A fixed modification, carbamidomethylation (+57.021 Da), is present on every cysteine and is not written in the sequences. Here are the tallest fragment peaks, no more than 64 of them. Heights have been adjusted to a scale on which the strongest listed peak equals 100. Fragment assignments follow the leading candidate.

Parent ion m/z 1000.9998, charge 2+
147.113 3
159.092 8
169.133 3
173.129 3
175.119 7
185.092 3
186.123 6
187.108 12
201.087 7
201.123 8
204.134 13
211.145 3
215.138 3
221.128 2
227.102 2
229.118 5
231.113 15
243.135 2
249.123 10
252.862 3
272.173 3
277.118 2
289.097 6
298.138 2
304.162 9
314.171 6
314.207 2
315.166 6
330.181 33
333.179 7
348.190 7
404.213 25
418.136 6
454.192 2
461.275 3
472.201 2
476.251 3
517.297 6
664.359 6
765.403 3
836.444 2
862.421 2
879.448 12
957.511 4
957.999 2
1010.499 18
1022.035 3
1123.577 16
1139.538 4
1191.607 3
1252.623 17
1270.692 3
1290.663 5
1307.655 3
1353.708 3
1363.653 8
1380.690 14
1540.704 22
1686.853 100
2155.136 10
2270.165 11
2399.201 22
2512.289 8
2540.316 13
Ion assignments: 147.113 (y1) | 204.134 (y2) | 333.179 (y3) | 404.213 (y4) | 517.297 (y5) | 664.359 (y6) | 765.403 (y7) | 879.448 (y8) | 1010.499 (y9) | 1123.577 (y10) | 1252.623 (y11) | 1380.690 (y12) | 1540.704 (y13) | 249.123 (b2) | 348.190 (b3) | 461.275 (b4) | 186.123 (y2-H2O) | 187.108 (y2-NH3) | 315.166 (y3-H2O) | 862.421 (y8-NH3) | 1363.653 (y12-NH3) | 231.113 (b2-H2O) | 330.181 (b3-H2O) | 221.128 (a2) | 173.129 (internal TV-CO) | 201.087 (internal AE) | 201.123 (internal TV) | 215.138 (internal EL-CO) | 243.135 (internal EL) | 289.097 (internal CQ) | 314.171 (internal IAE) | 314.207 (internal TVL) | 418.136 (internal CQE) | 476.251 (internal NTFI)
Match: FTVLCQELMNTFIAEGK
P(correct): 90%
PTMs: only the fixed ones
Elemental formula: C89H141N21O27S2
Precursor mass error: +5.2 ppm
Bond coverage: 15 of 16
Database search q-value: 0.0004
Residues the ladder does not order: F1-T2

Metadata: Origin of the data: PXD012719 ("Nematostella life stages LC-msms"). The specimen is from Nematostella vectensis. Protein cleavage by trypsin. The peptides were measured on Q Exactive. Fragments with a clear isotope pattern were recalculated as singly charged ions.